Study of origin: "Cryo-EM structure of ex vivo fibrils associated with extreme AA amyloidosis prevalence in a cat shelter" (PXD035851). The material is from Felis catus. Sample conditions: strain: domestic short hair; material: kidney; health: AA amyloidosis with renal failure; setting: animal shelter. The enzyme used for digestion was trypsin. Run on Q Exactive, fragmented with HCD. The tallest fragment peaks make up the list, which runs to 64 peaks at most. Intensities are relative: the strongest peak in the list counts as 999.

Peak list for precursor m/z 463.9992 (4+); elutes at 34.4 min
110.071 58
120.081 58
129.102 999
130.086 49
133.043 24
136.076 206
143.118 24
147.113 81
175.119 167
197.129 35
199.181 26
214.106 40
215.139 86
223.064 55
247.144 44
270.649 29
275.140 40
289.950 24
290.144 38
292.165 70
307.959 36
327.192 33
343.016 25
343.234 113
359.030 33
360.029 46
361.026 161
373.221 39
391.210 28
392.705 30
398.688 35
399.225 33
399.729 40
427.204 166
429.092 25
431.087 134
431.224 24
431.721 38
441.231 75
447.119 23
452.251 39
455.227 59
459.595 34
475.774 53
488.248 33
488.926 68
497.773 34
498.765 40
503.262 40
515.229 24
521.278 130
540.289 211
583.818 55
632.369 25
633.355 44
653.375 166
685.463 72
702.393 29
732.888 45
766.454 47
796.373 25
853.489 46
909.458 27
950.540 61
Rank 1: YKPPEKC(+57.02)PSIILHDR, very strong
Modifications: carbamidomethylation on C7
Molecular formula: C83H133N23O23S
Explained intensity: 38%
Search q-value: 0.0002
Species: Felis catus
Observed mass: 1851.968 Da
Order taken from the database: Y1-K2, P4-C7
Peaks accounted for:
ion	m/z
Imm-H	110.071
Imm-C(cam)	133.043
Imm-Y	136.076
y1	175.119
y3²⁺	214.106
y4²⁺	270.649
b2-NH3	275.140
y2	290.144
b2	292.165
y5²⁺	327.192
y13⁴⁺	391.210
y3	427.204
internal KPPE	452.251
y8²⁺	475.774
y12³⁺	488.926
internal PEKC(+57.02)	515.229
y13³⁺	521.278
y4	540.289
y5	653.375
y12²⁺	732.888
y6	766.454
y7	853.489
y8	950.540